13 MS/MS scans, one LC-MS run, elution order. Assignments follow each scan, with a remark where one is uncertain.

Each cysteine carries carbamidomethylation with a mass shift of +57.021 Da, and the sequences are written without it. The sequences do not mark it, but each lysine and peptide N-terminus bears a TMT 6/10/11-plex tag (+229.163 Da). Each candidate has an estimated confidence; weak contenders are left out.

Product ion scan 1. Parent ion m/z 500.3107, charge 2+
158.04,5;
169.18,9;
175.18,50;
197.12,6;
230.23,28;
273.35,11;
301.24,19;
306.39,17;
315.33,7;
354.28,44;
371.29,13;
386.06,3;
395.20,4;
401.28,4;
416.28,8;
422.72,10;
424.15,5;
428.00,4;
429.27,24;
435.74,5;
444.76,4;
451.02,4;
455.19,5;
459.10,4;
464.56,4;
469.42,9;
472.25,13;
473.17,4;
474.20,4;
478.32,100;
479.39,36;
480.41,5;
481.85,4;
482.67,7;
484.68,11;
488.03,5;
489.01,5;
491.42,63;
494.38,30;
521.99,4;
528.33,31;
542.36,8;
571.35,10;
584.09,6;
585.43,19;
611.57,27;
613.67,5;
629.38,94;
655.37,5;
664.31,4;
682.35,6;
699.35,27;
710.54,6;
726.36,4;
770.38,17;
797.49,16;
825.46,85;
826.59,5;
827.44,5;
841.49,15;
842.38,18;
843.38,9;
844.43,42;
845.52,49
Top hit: AQVTPVR - high
Matched peaks:
  175.18 y1
  371.29 y3
  472.25 y4
  571.35 y5
  699.35 y6
  301.24 b1
  429.27 b2
  528.33 b3
  629.38 b4
  726.36 b5
  825.46 b6
  158.04 y1-NH3
  455.19 y4-NH3
  682.35 y6-NH3
  273.35 a1
  401.28 a2
  797.49 a6
  491.42 precursor-H2O++
  473.17 y4 isotope
  826.59 b6 isotope

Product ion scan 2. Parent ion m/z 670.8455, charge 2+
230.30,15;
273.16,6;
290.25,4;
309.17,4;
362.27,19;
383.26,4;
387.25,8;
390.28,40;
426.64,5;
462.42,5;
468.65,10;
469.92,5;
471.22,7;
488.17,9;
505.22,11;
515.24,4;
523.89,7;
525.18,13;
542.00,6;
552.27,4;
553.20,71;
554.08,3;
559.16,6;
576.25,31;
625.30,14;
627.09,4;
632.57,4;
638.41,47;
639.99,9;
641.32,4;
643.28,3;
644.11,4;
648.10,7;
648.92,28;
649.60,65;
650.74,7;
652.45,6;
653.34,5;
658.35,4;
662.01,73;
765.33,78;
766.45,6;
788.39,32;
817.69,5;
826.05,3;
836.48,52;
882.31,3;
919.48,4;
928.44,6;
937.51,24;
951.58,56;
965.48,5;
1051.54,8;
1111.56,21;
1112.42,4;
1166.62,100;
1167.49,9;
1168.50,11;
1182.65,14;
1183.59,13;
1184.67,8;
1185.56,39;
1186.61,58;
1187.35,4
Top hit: CYIVATNDR - high
Matched peaks:
  290.25 y2
  505.22 y4
  576.25 y5
  788.39 y7
  951.58 y8
  390.28 b1
  553.20 b2
  765.33 b4
  836.48 b5
  937.51 b6
  1051.54 b7
  1166.62 b8
  273.16 y2-NH3
  387.25 y3-NH3
  488.17 y4-NH3
  559.16 y5-NH3
  658.35 y6-NH3
  919.48 b6-H2O
  362.27 a1
  525.18 a2
  638.41 a3
  662.01 precursor-H2O++
  554.08 b2 isotope
  766.45 b4 isotope
  1167.49 b8 isotope

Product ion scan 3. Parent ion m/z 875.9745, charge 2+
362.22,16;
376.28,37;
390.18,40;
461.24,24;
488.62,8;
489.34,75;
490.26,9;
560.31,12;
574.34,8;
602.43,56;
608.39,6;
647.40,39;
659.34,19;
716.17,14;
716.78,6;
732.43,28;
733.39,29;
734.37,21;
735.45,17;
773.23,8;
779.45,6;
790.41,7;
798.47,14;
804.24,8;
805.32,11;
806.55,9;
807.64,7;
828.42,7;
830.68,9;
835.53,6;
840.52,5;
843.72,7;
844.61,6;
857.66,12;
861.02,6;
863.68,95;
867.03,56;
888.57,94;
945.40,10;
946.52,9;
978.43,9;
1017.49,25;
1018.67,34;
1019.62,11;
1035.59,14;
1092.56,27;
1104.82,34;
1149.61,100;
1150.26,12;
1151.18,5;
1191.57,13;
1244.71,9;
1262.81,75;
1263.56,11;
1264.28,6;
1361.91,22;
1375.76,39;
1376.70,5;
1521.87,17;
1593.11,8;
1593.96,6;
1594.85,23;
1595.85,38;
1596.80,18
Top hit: CVIGGGDSESAIK - high
Matched peaks:
  376.28 y1
  560.31 y3
  647.40 y4
  863.68 y6
  978.43 y7
  1035.59 y8
  1092.56 y9
  1149.61 y10
  1262.81 y11
  1361.91 y12
  390.18 b1
  602.43 b3
  659.34 b4
  888.57 b7
  1104.82 b9
  1191.57 b10
  1375.76 b12
  362.22 a1
  461.24 a2
  574.34 a3
  489.34 b2 or y2
  1244.71 b11-H2O or y11-H2O
  867.03 precursor-H2O++
  1376.70 b12 isotope

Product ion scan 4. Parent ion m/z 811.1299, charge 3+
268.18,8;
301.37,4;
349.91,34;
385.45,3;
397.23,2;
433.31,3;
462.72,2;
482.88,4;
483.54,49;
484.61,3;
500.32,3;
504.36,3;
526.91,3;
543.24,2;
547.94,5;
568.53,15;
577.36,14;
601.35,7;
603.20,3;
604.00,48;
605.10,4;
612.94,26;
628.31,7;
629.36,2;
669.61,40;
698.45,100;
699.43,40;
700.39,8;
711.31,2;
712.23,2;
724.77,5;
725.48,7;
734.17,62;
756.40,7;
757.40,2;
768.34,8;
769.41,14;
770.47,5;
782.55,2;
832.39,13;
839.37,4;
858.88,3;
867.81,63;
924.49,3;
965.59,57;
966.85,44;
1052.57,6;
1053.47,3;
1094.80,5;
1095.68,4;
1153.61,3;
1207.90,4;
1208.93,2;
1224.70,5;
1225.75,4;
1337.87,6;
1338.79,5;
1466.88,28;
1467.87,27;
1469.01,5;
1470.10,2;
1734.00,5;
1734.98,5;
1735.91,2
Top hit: AAQGAAGPAQTALEPVAPPAGK - high
Matched peaks:
  433.31 y2
  504.36 y3
  601.35 y4
  698.45 y5
  349.91 y5++
  769.41 y6
  385.45 y6++
  965.59 y8
  483.54 y8++
  547.94 y9++
  966.85 y19++
  500.32 b3
  628.31 b5
  756.40 b7
  924.49 b9
  1052.57 b10
  1153.61 b11
  577.36 b11++
  1224.70 b12
  612.94 b12++
  1337.87 b13
  669.61 b13++
  1466.88 b14
  734.17 b14++
  782.55 b15++
  832.39 b16++
  1734.00 b17
  867.81 b17++
  568.53 b11-H2O++
  604.00 b12-H2O++
  629.36 b5 isotope
  757.40 b7 isotope
  770.47 y6 isotope
  1053.47 b10 isotope
  1225.75 b12 isotope
  1338.79 b13 isotope
  1467.87 b14 isotope
  1734.98 b17 isotope

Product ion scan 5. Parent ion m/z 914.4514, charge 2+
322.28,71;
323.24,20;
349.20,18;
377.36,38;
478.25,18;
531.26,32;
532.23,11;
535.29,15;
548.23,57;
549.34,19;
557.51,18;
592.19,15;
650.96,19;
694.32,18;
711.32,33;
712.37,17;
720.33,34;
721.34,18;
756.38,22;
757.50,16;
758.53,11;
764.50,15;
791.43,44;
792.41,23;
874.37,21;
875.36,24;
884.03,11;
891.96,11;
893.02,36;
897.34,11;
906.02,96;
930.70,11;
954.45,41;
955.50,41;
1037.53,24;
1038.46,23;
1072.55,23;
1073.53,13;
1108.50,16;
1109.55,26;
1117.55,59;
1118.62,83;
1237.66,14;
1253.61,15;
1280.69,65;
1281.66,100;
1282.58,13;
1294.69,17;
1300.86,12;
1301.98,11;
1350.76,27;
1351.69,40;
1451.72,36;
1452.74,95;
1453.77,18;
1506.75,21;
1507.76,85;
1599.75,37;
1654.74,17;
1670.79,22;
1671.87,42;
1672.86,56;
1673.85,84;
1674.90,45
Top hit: FTGGQAYYYPEFR - high
Matched peaks:
  322.28 y2
  548.23 y4
  711.32 y5
  874.37 y6
  1037.53 y7
  1108.50 y8
  1350.76 y11
  1451.72 y12
  377.36 b1
  478.25 b2
  535.29 b3
  592.19 b4
  720.33 b5
  791.43 b6
  954.45 b7
  1117.55 b8
  1280.69 b9
  1506.75 b11
  694.32 y5-NH3
  349.20 a1
  549.34 y4 isotope
  712.37 y5 isotope
  721.34 b5 isotope
  792.41 b6 isotope

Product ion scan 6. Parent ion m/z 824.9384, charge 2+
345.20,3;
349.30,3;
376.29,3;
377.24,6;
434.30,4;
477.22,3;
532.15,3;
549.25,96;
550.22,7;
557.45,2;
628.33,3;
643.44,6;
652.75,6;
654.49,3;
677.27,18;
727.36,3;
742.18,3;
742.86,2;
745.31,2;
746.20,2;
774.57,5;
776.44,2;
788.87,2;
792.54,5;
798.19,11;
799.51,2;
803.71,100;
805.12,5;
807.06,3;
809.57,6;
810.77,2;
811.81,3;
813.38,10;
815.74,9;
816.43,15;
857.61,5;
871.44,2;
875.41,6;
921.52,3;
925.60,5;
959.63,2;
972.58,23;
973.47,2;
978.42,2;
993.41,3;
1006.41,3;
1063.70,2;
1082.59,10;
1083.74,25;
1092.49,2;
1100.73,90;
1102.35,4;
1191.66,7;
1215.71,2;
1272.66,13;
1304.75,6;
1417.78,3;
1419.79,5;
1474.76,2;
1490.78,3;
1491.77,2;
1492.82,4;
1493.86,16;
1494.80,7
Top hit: FGDQPTMGQLLGR - high
Matched peaks:
  345.20 y3
  643.44 y6
  972.58 y9
  1100.73 y10
  1215.71 y11
  1272.66 y12
  377.24 b1
  434.30 b2
  549.25 b3
  677.27 b4
  1006.41 b7
  1063.70 b8
  1191.66 b9
  1304.75 b10
  1417.78 b11
  1474.76 b12
  1082.59 y10-H2O
  1083.74 y10-NH3
  349.30 a1
  815.74 precursor-H2O++
  550.22 b3 isotope
  973.47 y9 isotope

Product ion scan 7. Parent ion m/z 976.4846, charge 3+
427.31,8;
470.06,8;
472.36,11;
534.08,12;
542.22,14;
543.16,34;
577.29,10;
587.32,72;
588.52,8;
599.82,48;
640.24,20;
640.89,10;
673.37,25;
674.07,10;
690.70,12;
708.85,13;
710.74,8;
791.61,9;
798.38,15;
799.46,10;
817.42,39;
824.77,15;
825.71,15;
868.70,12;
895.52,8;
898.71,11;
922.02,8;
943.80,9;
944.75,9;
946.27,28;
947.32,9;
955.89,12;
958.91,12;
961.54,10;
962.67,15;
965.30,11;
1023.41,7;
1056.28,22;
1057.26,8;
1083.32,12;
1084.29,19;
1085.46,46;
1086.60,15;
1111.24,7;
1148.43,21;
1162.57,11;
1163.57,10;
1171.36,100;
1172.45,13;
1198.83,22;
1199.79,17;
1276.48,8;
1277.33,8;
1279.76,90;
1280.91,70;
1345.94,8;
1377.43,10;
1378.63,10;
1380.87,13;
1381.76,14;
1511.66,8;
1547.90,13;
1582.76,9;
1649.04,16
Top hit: LEDPNTGELFAMTPVHESGANAIER - high
Matched peaks:
  673.37 y6
  817.42 y8
  946.27 y9
  1083.32 y10
  542.22 y10++
  1279.76 y12
  640.24 y12++
  427.31 y12+++
  1380.87 y13
  690.70 y13++
  1511.66 y14
  1582.76 y15
  922.02 y17++
  710.74 y20+++
  1171.36 y22++
  472.36 b2
  587.32 b3
  798.38 b5
  1085.46 b8
  599.82 b9++
  1547.90 b12
  824.77 b13++
  1056.28 b17++
  1377.43 b24++
  588.52 b3 isotope
  947.32 y9 isotope
  1086.60 b8 isotope
  1280.91 y12 isotope

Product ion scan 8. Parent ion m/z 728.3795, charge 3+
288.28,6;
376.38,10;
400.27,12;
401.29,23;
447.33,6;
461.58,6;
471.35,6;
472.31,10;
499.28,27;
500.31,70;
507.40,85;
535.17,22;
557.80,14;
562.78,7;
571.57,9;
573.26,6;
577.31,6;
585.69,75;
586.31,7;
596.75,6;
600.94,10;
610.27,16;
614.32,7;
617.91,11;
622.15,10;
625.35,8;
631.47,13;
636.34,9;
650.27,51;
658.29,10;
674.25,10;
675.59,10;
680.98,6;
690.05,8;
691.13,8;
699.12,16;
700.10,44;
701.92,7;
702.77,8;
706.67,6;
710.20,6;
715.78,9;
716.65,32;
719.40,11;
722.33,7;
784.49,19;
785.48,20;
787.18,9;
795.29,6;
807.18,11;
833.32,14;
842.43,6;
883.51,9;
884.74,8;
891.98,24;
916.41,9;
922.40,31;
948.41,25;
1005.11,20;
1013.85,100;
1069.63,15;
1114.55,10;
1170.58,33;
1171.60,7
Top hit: QNTYADFTPEESAVLLR - high
Matched peaks:
  288.28 y2
  401.29 y3
  500.31 y4
  658.29 y6
  916.41 y8
  507.40 y9++
  1114.55 y10
  557.80 y10++
  631.47 y11++
  472.31 b2
  573.26 b3
  922.40 b6
  1069.63 b7
  1170.58 b8
  585.69 b8++
  699.12 b10++
  807.18 b12++
  842.43 b13++
  891.98 b14++
  948.41 b15++
  1005.11 b16++
  719.40 b4-NH3
  625.35 b9-H2O++
  690.05 b10-H2O++
  722.33 precursor-H2O+++
  1171.60 b8 isotope

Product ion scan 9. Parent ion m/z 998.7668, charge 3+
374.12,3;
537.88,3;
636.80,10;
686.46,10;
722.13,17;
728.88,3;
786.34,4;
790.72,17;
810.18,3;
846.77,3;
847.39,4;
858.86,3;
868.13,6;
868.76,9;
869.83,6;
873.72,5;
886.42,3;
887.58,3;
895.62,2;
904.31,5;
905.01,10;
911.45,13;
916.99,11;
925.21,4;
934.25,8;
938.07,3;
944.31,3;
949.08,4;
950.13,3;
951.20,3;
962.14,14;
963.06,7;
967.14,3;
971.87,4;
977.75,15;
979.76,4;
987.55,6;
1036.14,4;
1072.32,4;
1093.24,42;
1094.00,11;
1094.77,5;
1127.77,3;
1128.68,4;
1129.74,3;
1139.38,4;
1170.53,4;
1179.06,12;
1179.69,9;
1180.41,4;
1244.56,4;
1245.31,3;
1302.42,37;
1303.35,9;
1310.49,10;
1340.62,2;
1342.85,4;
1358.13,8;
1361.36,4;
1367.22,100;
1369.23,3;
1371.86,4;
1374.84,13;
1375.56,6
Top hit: EREELEQEVAHLDDFDGDM[+15.9949]DEPM - low / EREELEQEVAHLDDFDGDMDEPM[+15.9949] - low
Matched peaks, taking the likeliest candidate:
  810.18 y7
  925.21 y8
  1072.32 y9
  1302.42 y11
  886.42 b5
  636.80 b8++
  1371.86 b9
  686.46 b9++
  722.13 b10++
  790.72 b11++
  962.14 b14++
  1093.24 b16++
  1179.06 b18++
  1310.49 b20++
  1374.84 b21++
  916.99 b21+++
  1303.35 y11 isotope

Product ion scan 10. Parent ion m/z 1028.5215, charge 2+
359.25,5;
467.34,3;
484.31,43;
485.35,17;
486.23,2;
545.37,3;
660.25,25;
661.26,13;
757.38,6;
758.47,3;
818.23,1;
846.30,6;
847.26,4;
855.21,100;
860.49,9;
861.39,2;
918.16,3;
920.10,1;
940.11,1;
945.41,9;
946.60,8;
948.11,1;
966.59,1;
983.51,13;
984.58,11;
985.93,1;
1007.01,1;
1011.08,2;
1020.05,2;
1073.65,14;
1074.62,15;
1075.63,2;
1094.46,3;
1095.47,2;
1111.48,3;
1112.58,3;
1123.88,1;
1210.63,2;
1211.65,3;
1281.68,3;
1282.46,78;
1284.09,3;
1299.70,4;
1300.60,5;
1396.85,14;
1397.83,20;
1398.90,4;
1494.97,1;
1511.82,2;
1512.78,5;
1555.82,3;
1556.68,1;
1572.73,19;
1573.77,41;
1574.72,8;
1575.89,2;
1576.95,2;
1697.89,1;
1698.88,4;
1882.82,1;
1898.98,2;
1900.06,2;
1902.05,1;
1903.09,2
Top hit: EWDWVQPEGTDPIVR - high
Matched peaks:
  484.31 y4
  757.38 y7
  983.51 y9
  1111.48 y10
  1396.85 y12
  359.25 b1
  545.37 b2
  660.25 b3
  846.30 b4
  945.41 b5
  1073.65 b6
  1299.70 b8
  1572.73 b11
  467.34 y4-NH3
  1094.46 y10-NH3
  1281.68 b8-H2O
  1555.82 b11-NH3
  485.35 y4 isotope
  661.26 b3 isotope
  758.47 y7 isotope
  1095.47 y10-NH3 isotope
  1556.68 b11-NH3 isotope

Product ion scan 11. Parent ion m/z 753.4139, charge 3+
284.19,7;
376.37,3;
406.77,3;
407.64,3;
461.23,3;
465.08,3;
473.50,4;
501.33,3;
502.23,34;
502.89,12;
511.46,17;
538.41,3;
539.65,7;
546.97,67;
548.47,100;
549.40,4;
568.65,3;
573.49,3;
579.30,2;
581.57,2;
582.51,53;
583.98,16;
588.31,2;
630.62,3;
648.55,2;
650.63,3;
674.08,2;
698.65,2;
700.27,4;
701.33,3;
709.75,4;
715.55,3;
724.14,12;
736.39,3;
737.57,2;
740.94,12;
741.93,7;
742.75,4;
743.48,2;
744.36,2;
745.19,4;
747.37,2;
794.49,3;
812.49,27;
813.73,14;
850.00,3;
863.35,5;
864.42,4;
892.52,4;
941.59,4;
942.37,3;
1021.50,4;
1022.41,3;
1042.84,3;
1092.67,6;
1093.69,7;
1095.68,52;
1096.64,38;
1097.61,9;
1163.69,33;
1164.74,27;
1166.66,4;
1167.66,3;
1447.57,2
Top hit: LELDYTGAAPGEPTLGGLVR - fairly high
Matched peaks:
  501.33 y5
  715.55 y7
  812.49 y8
  941.59 y9
  1095.68 y11
  548.47 y11++
  1166.66 y12
  583.98 y12++
  863.35 b5
  1021.50 b7
  511.46 b7++
  1092.67 b8
  546.97 b8++
  1163.69 b9
  582.51 b9++
  724.14 b12++
  794.49 y8-H2O
  1022.41 b7 isotope
  1096.64 y11 isotope
  1164.74 b9 isotope
  1167.66 y12 isotope

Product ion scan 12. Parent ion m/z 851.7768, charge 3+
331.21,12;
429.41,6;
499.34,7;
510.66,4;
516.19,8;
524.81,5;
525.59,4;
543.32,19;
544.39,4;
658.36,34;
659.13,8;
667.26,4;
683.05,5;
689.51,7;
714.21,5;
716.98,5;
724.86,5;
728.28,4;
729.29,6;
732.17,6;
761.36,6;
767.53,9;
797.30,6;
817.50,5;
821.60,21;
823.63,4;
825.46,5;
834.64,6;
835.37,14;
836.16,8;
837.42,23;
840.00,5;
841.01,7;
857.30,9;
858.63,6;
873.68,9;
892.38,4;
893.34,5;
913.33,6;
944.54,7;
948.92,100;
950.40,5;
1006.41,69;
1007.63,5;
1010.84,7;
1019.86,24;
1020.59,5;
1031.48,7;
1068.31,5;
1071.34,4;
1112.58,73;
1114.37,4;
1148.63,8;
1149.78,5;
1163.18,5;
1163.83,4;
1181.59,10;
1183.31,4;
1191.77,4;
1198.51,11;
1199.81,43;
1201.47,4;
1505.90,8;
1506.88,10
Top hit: TPDDAYRPFLGAYPPFPPFR - high
Matched peaks:
  516.19 y4
  857.30 y7
  429.41 y7++
  1020.59 y8
  1148.63 y10
  1505.90 y13
  948.92 y16++
  1006.41 y17++
  331.21 b1
  543.32 b3
  658.36 b4
  729.29 b5
  892.38 b6
  524.81 b7++
  767.53 b12++
  1019.86 b16++
  1068.31 b17++
  499.34 y4-NH3
  1031.48 b7-NH3
  840.00 b13-H2O++
  1181.59 b19-NH3++ or b19-H2O++
  544.39 b3 isotope
  1149.78 y10 isotope

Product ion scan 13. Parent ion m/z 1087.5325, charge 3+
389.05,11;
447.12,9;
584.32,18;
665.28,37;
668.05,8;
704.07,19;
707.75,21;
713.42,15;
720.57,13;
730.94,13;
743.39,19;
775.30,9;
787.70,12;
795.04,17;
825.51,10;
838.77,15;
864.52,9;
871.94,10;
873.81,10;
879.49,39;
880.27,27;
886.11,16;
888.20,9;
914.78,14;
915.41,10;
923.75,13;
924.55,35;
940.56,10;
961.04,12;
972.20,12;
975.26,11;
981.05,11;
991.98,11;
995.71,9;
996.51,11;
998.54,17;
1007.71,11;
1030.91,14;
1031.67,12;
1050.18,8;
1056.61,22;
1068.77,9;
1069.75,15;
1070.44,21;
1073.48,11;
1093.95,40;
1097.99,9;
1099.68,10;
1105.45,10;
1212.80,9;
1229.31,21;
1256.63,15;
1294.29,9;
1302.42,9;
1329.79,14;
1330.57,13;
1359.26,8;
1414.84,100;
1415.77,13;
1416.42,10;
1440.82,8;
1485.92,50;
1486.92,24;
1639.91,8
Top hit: AGLIEETISDAMESVAPVNEAEADAEVDR - fairly high
Matched peaks:
  389.05 y3
  704.07 y6
  775.30 y7
  975.26 y9
  1414.84 y13
  743.39 y14++
  584.32 b4
  713.42 b5
  1056.61 b8
  1329.79 b11
  665.28 b11++
  838.77 b14++
  1093.95 y21-H2O++
  879.49 b15-H2O++
  1485.92 y14 or b27++
  1415.77 y13 isotope

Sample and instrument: Source organism: Paratrimastix pyriformis. Sample details: material: cells; tmt channels: differential centrifugation subcellular fractions (LOPIT). Digestion enzyme: trypsin. Data were collected with CID fragmentation on Orbitrap Fusion. MS2 resolution: low (0.5 m/z tolerance).